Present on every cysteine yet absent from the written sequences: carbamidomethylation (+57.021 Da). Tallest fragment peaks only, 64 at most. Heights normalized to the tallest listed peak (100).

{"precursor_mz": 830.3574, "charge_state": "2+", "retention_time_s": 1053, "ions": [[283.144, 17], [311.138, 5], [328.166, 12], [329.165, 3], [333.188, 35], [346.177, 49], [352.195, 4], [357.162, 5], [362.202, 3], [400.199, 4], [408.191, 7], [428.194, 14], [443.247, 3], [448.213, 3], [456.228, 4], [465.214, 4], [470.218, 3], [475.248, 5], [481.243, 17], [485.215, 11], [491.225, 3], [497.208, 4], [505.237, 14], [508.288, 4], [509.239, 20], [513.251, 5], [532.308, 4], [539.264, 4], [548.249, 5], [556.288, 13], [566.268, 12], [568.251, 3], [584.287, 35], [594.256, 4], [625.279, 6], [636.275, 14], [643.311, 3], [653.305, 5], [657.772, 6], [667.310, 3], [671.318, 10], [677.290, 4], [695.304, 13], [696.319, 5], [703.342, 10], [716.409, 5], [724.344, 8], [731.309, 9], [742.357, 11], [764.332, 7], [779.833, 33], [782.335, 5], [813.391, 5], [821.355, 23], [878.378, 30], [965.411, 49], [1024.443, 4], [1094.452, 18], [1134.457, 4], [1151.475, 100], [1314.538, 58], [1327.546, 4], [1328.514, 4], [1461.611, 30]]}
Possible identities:
1) TPFYGESGGQMGDTGR | very high
Modifications: none
Elemental formula: C69H102N20O26S
Mass error: +0.5 ppm
Source protein: Alanine--tRNA ligase (alaS, Q1D084)
Residues: 513-528
Neutral mass: 1658.700 Da
Order not fixed by the main ion series: T14-R16
Assignments: 1151.48 y12, 1314.54 y13, 346.18 b3, 965.41 y10, 333.19 y3, 779.83 y15^2+, 1461.61 y14, 878.38 y9, 821.36 y8, 509.24 b4, 1094.45 y11, 283.14 internal-FY-CO, 481.24 a4, 505.24 y5, 636.28 y6, 695.30 b6, 328.17 b3-H2O, 731.31 y14^2+, 408.19 internal-PFY, 764.33 y7, 657.77 y13^2+, 311.14 internal-FY, 548.25 b5-H2O, 782.34 b7, 594.26 internal-PFYGE, 677.29 b6-H2O, 465.21 internal-PFYG, 1134.46 y12-NH3, 1024.44 b10, 491.23 b4-H2O, 448.21 y4, 667.31 a6

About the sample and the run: Sample origin: Myxococcus xanthus DK 1622. Experimental condition: strain: DK1622 background; material: cells. Peptides were generated by digestion with trypsin. Run on Orbitrap Exploris 480, fragmented with HCD.